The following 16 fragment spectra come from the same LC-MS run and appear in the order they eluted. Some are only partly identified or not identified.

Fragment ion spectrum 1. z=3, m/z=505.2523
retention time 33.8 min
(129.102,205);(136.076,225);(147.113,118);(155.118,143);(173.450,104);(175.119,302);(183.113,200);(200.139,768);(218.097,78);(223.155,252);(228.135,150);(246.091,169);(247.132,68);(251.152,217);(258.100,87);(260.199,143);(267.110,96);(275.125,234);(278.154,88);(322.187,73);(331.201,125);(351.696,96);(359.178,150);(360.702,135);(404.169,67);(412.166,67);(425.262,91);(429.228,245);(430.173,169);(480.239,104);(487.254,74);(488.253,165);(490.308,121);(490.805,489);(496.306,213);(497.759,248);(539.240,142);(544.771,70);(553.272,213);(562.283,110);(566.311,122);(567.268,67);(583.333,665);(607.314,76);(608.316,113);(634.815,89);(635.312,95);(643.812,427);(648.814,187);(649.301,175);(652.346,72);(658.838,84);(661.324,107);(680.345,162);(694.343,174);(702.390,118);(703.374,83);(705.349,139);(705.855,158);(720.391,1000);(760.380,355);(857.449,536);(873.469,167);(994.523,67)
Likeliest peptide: NLYEHHHSAHLR
Match probability: 99%
Matched intensity: 60% | From protein: Lanosterol synthase (LSS, P48449) | Location: 301-312 | Organism: Homo sapiens | Cleavage: one end was not made by the enzyme
Fragment assignments:
136.08 → imm Y
175.12 → y1
200.14 → a2
223.16 → int HL-CO
228.14 → b2
247.13 → int HH-CO
251.15 → int HL
267.11 → int EH
275.13 → int HH
322.19 → int AHL
351.70 → y6-H2O²⁺
360.70 → y6²⁺
404.17 → int EHH
412.17 → int YEH-H2O
425.26 → y3
429.23 → y7²⁺
430.17 → int YEH
496.31 → y4
497.76 → y8²⁺
553.27 → y9-H2O²⁺
562.28 → y9²⁺
566.31 → y5-NH3
583.33 → y5
634.82 → y10-H2O²⁺
635.31 → y10-H2O²⁺ iso1
643.81 → y10²⁺
702.39 → y6-H2O
703.37 → y6-NH3
720.39 → y6
857.45 → y7

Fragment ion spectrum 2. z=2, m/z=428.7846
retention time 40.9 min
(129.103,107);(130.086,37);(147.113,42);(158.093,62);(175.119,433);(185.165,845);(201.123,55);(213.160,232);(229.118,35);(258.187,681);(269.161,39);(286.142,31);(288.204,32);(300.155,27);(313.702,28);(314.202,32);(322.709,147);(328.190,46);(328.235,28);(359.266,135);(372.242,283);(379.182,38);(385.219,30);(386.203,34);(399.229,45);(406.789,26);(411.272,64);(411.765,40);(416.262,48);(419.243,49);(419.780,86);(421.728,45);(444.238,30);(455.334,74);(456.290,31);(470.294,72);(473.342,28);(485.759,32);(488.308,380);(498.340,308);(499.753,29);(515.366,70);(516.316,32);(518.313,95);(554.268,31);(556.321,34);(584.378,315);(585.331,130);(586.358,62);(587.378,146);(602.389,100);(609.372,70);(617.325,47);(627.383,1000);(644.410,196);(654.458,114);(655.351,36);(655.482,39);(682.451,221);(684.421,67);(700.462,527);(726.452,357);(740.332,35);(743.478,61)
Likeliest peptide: LVKLDLR
Match probability: 95%
Matched intensity: 50% | From protein: Kinesin-like protein KIF20A (KIF20A, O95235) | Location: 798-804 | Organism: Homo sapiens | Cleavage: one end was not made by the enzyme
Fragment assignments:
158.09 → y1-NH3
175.12 → y1
185.17 → a2
201.12 → int LD-CO
213.16 → b2
229.12 → int LD
288.20 → y2
313.70 → y5-H2O²⁺
322.71 → y5²⁺
372.24 → y6²⁺
385.22 → y3-H2O
386.20 → y3-NH3
419.78 → prec-H2O²⁺
470.29 → int KLDL
516.32 → y4
627.38 → y5-NH3
644.41 → y5
654.46 → a6
682.45 → b6
726.45 → y6-NH3
743.48 → y6

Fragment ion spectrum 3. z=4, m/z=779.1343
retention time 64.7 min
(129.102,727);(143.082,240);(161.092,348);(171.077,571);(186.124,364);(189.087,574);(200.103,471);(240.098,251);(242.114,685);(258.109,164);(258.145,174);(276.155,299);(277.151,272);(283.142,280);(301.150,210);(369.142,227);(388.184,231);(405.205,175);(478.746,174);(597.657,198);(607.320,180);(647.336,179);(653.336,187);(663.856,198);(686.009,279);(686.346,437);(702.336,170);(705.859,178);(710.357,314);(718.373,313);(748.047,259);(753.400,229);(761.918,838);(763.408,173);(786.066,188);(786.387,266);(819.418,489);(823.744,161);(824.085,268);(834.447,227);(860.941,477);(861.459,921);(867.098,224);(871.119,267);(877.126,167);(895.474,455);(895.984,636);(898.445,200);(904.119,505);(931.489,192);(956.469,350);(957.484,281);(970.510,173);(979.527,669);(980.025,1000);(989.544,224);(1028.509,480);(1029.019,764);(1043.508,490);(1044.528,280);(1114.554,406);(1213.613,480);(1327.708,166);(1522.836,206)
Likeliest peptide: STAQQELDGKPAS[Phospho]PTPVIVASHTANKEEK
Match probability: 65%
Competing matches: STAQQELDGKPASPT[Phospho]PVIVASHTANKEEK (confidence 30%)
These differ only in where the modification sits.
From protein: Coatomer subunit beta' (COPB2, P35606) | Location: 847-875 | Organism: Homo sapiens
Fragment assignments (best match):
129.10 → y1-H2O
161.09 → a2
171.08 → b2-H2O
186.12 → int GK
189.09 → b2
200.10 → int AQ
240.10 → int QE-H2O
242.11 → b3-H2O
258.11 → int QE
258.15 → y2-H2O
276.16 → y2
283.14 → int TAQ-H2O
301.15 → int TAQ
388.18 → b4
405.21 → y3
478.75 → y8²⁺
607.32 → y11²⁺
647.34 → y5
663.86 → y12²⁺
686.01 → y19³⁺
686.35 → y19³⁺ iso1
718.37 → y6
753.40 → y14-NH3²⁺
761.92 → y14²⁺
786.07 → y22³⁺
819.42 → y7
823.74 → y23³⁺
824.09 → y23³⁺ iso1
895.47 → y17-H3PO4²⁺
895.98 → y17-H3PO4²⁺ iso1
956.47 → y8
979.53 → y19-H3PO4²⁺
980.03 → y19-H3PO4²⁺ iso1
1028.51 → y19²⁺
1029.02 → y19²⁺ iso1
1043.51 → y9
1114.55 → y10
1213.61 → y11
1522.84 → y14

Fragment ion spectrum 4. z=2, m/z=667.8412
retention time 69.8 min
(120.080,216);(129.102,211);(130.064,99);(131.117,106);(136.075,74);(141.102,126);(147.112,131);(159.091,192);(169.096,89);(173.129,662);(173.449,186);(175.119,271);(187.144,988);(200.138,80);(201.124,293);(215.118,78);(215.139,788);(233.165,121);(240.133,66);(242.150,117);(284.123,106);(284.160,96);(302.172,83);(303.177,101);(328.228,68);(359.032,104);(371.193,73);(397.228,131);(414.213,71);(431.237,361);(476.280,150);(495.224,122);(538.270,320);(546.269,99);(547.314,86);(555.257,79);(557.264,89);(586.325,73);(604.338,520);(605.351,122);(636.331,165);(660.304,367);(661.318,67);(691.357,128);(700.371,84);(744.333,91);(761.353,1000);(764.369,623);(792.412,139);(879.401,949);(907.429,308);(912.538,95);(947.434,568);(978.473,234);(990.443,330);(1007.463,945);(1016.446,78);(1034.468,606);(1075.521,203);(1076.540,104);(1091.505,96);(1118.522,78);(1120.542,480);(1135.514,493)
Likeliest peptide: TLIQN[Deamidated]C[Carbamidomethyl]GASTIR
Match probability: 99%
Matched intensity: 42% | From protein: T-complex protein 1 subunit gamma (CCT3, P49368) | Location: 450-461 | Organism: Homo sapiens
Fragment assignments:
175.12 → y1
187.14 → a2
215.14 → b2
242.15 → int IQ
284.16 → int STI-H2O
302.17 → int STI
328.23 → b3
476.28 → y4
495.22 → y9-H2O²⁺
547.31 → y5
586.33 → y6-H2O
604.34 → y6
764.37 → y7
879.40 → y8
990.44 → y9-NH3
1007.46 → y9
1120.54 → y10

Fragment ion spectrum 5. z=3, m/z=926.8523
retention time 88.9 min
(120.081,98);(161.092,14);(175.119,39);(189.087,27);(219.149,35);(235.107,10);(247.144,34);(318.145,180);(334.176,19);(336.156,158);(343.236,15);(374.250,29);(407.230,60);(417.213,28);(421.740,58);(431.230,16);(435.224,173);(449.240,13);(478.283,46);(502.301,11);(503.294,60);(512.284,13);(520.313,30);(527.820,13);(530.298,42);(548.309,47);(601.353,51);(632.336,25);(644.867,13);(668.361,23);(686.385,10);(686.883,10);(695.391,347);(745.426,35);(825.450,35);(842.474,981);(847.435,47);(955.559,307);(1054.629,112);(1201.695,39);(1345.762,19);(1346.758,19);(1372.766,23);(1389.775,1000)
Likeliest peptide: unassigned

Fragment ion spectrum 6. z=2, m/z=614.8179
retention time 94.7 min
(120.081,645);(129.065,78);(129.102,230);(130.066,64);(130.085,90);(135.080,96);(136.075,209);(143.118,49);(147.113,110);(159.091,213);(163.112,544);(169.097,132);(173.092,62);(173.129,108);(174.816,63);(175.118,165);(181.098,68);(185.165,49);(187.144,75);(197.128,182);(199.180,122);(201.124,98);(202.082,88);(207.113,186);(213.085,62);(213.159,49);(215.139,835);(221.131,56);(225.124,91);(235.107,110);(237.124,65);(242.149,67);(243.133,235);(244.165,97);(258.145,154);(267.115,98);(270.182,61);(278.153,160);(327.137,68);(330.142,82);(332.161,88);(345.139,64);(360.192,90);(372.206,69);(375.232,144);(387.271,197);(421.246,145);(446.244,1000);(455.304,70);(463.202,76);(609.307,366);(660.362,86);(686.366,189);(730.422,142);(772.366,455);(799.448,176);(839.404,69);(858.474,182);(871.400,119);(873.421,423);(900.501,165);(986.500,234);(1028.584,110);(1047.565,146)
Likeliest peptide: EIITYYPAMK
Match probability: 99%
Matched intensity: 43% | From protein: Prostaglandin E synthase 2 (PTGES2, Q9H7Z7) | Location: 184-193 | Organism: Homo sapiens | Cleavage: one end was not made by the enzyme
Fragment assignments:
129.10 → y1-H2O
130.09 → y1-NH3
136.08 → imm Y
147.11 → y1
215.14 → a2
225.12 → b2-H2O
243.13 → b2
278.15 → y2
332.16 → y3-NH3
446.24 → y4
463.20 → int YPAM
609.31 → y5
772.37 → y6
873.42 → y7
986.50 → y8

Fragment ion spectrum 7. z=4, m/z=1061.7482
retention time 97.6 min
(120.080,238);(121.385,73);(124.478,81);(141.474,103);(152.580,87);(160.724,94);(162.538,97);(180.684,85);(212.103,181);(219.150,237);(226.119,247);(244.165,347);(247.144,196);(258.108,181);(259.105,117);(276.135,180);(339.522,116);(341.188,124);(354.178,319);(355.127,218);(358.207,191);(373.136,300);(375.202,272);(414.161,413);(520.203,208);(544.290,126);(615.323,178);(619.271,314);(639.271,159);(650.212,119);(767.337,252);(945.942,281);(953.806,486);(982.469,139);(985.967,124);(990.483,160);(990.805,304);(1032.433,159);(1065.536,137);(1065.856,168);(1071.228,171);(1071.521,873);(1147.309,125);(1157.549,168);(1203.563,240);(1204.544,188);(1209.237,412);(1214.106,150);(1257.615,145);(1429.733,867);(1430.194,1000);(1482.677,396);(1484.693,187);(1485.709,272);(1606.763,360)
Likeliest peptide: VFQEDPNSDPQQPTFSLTAHLHQAHSQDVN[Deamidated]C[Carbamidomethyl]VAWNPK
Match probability: 75%
Competing matches: anything else (confidence 25%)
Fragment assignments:
120.08 → imm F
212.10 → int PN
219.15 → a2
226.12 → int PQ
244.17 → y2
247.14 → b2
258.11 → int QE
276.14 → int FQ
341.19 → y3-NH3
354.18 → int PQQ
355.13 → int QED-H2O
358.21 → y3
373.14 → int QED
375.20 → b3
414.16 → int DPNS
520.20 → int FQED
544.29 → y4
615.32 → y5
619.27 → b5
953.81 → y25³⁺
1032.43 → b9
1071.52 → y18²⁺
1157.55 → y20²⁺
1203.56 → y10
1209.24 → y32³⁺
1214.11 → y21²⁺
1257.62 → y22²⁺
1430.19 → y25²⁺
1482.68 → b13
1485.71 → y26-NH3²⁺
1606.76 → y28²⁺

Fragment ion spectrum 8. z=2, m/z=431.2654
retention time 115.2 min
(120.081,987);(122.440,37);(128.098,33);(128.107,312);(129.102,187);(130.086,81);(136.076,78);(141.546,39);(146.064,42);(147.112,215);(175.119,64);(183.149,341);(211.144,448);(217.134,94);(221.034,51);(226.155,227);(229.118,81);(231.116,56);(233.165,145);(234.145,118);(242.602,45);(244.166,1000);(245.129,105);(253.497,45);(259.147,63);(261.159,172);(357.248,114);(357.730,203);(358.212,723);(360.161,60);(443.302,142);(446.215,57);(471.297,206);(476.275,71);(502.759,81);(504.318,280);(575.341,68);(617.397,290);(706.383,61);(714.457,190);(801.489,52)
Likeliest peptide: FPLFLPK
Match probability: 99%
Matched intensity: 78% | From protein: Aspartate--tRNA ligase, mitochondrial (DARS2, Q6PI48) | Location: 484-490 | Organism: Homo sapiens | Cleavage: one end was not made by the enzyme
Fragment assignments:
120.08 → imm F
129.10 → y1-H2O
130.09 → y1-NH3
147.11 → y1
183.15 → int PL-CO
211.14 → int PL
217.13 → a2
226.16 → y2-H2O
233.17 → int LF-CO
244.17 → y2
245.13 → b2
261.16 → int LF
357.25 → y3
357.73 → y6²⁺
358.21 → b3
471.30 → int PLFL
504.32 → y4
617.40 → y5
714.46 → y6

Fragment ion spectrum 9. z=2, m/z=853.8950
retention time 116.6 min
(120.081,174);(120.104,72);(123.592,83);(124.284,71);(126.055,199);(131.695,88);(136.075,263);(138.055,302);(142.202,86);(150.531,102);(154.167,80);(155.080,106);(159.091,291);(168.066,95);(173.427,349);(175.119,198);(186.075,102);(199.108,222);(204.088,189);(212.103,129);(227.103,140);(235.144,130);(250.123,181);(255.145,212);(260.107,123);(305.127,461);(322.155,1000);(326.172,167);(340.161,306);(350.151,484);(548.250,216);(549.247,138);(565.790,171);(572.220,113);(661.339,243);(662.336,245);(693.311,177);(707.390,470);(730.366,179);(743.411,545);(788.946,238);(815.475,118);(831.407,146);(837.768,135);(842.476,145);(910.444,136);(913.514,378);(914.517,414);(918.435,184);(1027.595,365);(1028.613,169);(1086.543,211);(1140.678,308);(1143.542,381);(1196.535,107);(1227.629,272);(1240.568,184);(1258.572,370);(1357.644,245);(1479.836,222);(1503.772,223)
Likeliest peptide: WYVDGPASTAFQEHV
Match probability: 99%
Matched intensity: 28% | From protein: Lanosterol synthase (LSS, P48449) | Location: 348-362 | Organism: Homo sapiens | Cleavage: one end was not made by the enzyme
Fragment assignments:
120.08 → imm F
136.08 → imm Y
159.09 → imm W
255.15 → y2
322.16 → a2
350.15 → b2
831.41 → y7
918.44 → y8
1143.54 → y11
1240.57 → y12-H2O
1258.57 → y12
1357.64 → y13

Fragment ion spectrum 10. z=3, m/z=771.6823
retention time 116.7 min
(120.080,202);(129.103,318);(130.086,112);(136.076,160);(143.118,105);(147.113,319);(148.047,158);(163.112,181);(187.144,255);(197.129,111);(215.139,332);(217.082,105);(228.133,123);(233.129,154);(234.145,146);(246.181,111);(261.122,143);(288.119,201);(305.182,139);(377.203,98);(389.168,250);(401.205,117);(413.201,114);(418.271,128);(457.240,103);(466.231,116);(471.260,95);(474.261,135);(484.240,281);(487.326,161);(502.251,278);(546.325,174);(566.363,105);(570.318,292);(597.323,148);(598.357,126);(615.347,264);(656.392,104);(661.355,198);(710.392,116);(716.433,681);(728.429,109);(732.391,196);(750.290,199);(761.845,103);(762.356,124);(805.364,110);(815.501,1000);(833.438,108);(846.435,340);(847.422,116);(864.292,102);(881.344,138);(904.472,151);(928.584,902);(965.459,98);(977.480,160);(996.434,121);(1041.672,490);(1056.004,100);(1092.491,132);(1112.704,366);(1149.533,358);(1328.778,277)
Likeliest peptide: ISQM[Oxidation]C[Carbamidomethyl]NMLGLGDMNADQLASK
Match probability: 90%
Competing matches: ISQMC[Carbamidomethyl]NM[Oxidation]LGLGDMNADQLASK (confidence 5%)
These differ only in where the modification sits.
Matched intensity: 25% | From protein: ATPase GET3 (GET3, O43681) | Location: 201-221 | Organism: Homo sapiens | Cleavage: one end was not made by the enzyme
Fragment assignments (best match):
129.10 → y1-H2O
130.09 → y1-NH3
147.11 → y1
228.13 → int GLG
234.15 → y2
305.18 → y3
418.27 → y4
546.33 → y5
661.36 → y6
732.39 → y7
750.29 → b6
846.44 → y8
864.29 → b7-NH3
881.34 → b7
977.48 → y9
1092.49 → y10
1149.53 → y11

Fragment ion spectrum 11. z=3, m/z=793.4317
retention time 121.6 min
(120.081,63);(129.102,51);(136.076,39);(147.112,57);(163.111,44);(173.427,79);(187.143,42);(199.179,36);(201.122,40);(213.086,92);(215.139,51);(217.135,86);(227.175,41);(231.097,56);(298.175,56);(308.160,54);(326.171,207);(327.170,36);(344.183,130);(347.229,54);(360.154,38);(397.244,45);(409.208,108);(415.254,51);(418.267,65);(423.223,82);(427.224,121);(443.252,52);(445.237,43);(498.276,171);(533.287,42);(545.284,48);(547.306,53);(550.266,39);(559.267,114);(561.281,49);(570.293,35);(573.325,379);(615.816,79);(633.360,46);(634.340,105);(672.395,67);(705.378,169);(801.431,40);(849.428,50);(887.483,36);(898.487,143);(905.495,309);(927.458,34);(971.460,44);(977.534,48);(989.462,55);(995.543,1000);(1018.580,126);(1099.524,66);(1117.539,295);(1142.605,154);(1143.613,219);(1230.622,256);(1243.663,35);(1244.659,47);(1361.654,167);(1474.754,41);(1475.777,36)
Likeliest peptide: unidentified

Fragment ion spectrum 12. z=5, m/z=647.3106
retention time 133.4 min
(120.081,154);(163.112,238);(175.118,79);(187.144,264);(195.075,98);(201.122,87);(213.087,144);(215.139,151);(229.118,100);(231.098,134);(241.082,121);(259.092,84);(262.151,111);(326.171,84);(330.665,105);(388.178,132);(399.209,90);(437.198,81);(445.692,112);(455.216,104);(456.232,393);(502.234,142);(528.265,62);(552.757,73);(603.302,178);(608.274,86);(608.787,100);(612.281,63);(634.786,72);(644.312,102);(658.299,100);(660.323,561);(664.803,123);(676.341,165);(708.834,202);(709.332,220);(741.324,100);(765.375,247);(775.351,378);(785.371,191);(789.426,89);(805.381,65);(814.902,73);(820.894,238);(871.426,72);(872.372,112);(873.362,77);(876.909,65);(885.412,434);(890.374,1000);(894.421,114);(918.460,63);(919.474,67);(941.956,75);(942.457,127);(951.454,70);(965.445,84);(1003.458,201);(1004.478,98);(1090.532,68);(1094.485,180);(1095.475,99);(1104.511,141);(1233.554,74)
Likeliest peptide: EEITMEHLEPHLQAEIVETIDN[Deamidated]GFGHSR
Match probability: 90%
Matched intensity: 72% | From protein: Torsin-3A (TOR3A, Q9H497) | Location: 295-322 | Organism: Homo sapiens
Fragment assignments:
120.08 → imm F
175.12 → y1
187.14 → int IT-CO
201.12 → int VE-CO
215.14 → int IT
229.12 → int VE
231.10 → a2
241.08 → b2-H2O
259.09 → b2
262.15 → y2
330.67 → y6²⁺
388.18 → y7²⁺
399.21 → y3
445.69 → y8²⁺
455.22 → b4-H2O
456.23 → y4
502.23 → y9²⁺
552.76 → y10²⁺
603.30 → y5
608.27 → y11-H2O²⁺
658.30 → y12-NH3²⁺
660.32 → y6
664.80 → b11-H2O²⁺
676.34 → int PHLQAE
775.35 → y7
785.37 → b13-H2O²⁺
820.89 → b14-H2O²⁺
872.37 → y8-H2O
885.41 → b15-H2O²⁺
890.37 → y8
894.42 → b15²⁺
941.96 → b16-H2O²⁺
942.46 → b16-H2O²⁺ iso1
965.45 → b8-H2O
1003.46 → y9
1094.49 → b9-H2O
1104.51 → y10
1233.55 → y11

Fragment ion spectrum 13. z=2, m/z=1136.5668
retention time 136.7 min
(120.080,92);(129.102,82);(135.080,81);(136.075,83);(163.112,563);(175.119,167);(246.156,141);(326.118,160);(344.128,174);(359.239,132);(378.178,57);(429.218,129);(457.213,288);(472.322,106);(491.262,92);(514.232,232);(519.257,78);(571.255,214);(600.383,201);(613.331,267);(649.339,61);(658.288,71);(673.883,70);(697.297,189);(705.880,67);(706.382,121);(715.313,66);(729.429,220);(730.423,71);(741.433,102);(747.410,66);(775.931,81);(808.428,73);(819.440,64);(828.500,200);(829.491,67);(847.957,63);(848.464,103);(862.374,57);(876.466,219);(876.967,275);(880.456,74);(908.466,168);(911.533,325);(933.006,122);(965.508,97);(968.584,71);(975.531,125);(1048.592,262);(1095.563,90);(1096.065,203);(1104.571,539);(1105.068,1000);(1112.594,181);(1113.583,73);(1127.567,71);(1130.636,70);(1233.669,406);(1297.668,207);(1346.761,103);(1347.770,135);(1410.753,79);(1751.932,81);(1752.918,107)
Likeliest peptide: C[Pyro-carbamidomethyl]TVIGGSGFLGQHM[Oxidation]VEQLLAR
Match probability: 70%
Competing matches: anything else (confidence 30%)
Fragment assignments:
120.08 → imm F
175.12 → y1
246.16 → y2
326.12 → b3-H2O
344.13 → b3
359.24 → y3
429.22 → a4
457.21 → b4
472.32 → y4
514.23 → b5
571.26 → b6
600.38 → y5
649.34 → y11²⁺
658.29 → b7
673.88 → y12-CH4SO²⁺
697.30 → b8-H2O
705.88 → y12²⁺
715.31 → b8
729.43 → y6
828.50 → y7
862.37 → b9
876.47 → y17-CH4SO²⁺
876.97 → y17-CH4SO²⁺ iso1
908.47 → y17²⁺
911.53 → y8-CH4SO
975.53 → y8
1048.59 → y9-CH4SO
1095.56 → y9-NH3
1104.57 → prec-CH4SO²⁺
1105.07 → prec-CH4SO²⁺ iso1
1112.59 → y9
1127.57 → prec-H2O²⁺
1233.67 → y11-CH4SO
1297.67 → y11
1346.76 → y12-CH4SO
1347.77 → y12-CH4SO iso1
1410.75 → y12
1751.93 → y17-CH4SO

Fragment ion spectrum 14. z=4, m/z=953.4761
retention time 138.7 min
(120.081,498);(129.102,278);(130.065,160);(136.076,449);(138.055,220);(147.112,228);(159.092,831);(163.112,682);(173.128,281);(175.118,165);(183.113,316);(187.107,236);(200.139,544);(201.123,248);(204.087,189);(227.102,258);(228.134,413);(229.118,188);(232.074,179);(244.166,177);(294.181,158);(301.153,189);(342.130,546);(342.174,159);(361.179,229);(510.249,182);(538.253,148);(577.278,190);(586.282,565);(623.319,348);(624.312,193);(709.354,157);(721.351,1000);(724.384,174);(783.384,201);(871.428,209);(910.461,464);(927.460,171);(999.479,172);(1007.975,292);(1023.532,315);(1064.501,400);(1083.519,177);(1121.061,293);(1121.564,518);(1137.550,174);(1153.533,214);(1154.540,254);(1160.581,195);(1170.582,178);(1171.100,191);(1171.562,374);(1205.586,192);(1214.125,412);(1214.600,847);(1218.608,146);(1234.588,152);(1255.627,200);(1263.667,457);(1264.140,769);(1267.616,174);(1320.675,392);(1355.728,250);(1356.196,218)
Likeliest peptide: QVINNAC[Carbamidomethyl]ATQAIVSVLLN[Deamidated]C[Carbamidomethyl]THQDVHLGETLSEFK
Match probability: 25%
Competing matches: QVINNAC[Carbamidomethyl]ATQAIVSVLLNC[Carbamidomethyl]THQ[Deamidated]DVHLGETLSEFK (confidence 5%); anything else (confidence 70%)
These differ only in where the modification sits.
Fragment assignments (best match):
120.08 → imm F
129.10 → y1-H2O
147.11 → y1
200.14 → a2
228.13 → b2
294.18 → y2
301.15 → int ATQ
510.25 → y4
623.32 → b6-NH3
724.38 → y6
910.46 → y8
1023.53 → y9
1121.56 → y19²⁺
1153.53 → b11-H2O
1154.54 → b11-NH3
1160.58 → y10
1171.10 → y20²⁺
1171.56 → b11
1205.59 → y21-H2O²⁺
1214.60 → y21²⁺
1255.63 → y22-NH3²⁺
1264.14 → y22²⁺
1267.62 → b12-NH3
1320.68 → y23²⁺
1356.20 → y24²⁺

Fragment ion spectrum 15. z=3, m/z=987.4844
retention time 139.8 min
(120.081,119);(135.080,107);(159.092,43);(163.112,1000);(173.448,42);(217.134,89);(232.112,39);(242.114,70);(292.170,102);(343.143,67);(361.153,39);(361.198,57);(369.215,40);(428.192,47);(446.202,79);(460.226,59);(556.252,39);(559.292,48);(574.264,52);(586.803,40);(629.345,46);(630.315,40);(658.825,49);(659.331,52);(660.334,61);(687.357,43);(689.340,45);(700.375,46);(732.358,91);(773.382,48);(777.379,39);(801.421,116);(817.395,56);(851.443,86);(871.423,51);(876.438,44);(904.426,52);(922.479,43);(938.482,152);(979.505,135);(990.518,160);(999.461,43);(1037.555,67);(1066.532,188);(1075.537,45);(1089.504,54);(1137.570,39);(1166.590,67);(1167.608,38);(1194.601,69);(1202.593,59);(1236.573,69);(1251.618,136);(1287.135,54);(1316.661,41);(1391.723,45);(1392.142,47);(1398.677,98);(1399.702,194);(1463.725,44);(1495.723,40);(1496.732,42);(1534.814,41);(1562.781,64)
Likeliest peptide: QEQPSRNSSLLEPQKSGNNETFTPNR selected as M+2
Match probability: 60%
Competing matches: anything else (confidence 40%)
Fragment assignments:
120.08 → imm F
1236.57 → y11
1287.14 → b23²⁺

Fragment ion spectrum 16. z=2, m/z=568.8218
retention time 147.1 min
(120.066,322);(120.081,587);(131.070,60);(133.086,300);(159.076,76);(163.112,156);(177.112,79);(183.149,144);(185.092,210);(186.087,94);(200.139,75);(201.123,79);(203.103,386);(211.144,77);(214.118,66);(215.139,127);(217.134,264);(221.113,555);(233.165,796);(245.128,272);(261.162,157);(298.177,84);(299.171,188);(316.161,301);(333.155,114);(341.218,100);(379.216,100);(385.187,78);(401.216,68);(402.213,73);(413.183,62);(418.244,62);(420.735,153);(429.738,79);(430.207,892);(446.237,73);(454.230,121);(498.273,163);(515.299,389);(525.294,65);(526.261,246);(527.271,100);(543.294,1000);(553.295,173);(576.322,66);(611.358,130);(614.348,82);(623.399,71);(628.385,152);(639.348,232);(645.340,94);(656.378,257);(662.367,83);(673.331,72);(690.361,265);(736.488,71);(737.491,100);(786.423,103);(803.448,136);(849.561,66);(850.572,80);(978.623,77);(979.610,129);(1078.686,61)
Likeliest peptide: LFPFANILTT
Match probability: 99%
Matched intensity: 52% | From protein: Prenylcysteine oxidase 1-like (PCYOX1L, Q8NBM8) | Location: 353-362 | Organism: Homo sapiens | Cleavage: one end was not made by the enzyme
Fragment assignments:
120.07 → y1
120.08 → imm F
203.10 → y2-H2O
221.11 → y2
233.17 → a2
261.16 → b2
299.17 → int ANI
333.16 → int FAN
341.22 → int NIL
430.21 → int PFAN
543.29 → int PFANI
576.32 → b5
614.35 → y6-H2O
656.38 → int PFANIL
662.37 → a6
673.33 → b6-NH3
690.36 → b6
786.42 → b7-NH3
803.45 → b7

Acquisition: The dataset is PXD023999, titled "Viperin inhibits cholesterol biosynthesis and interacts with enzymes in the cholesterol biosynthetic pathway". The sample is from Homo sapiens. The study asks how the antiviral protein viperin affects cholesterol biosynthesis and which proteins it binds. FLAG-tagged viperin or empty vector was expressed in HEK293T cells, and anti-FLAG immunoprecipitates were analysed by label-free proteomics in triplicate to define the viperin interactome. Recorded for this sample: strain: HEK293T; material: cells; genotype: 3x-FLAG-viperin overexpression; treatment: anti-FLAG pull-down; extract: anti-FLAG immunoprecipitation. The digest was prepared with trypsin. Spectra from Orbitrap Fusion, fragmentation method HCD.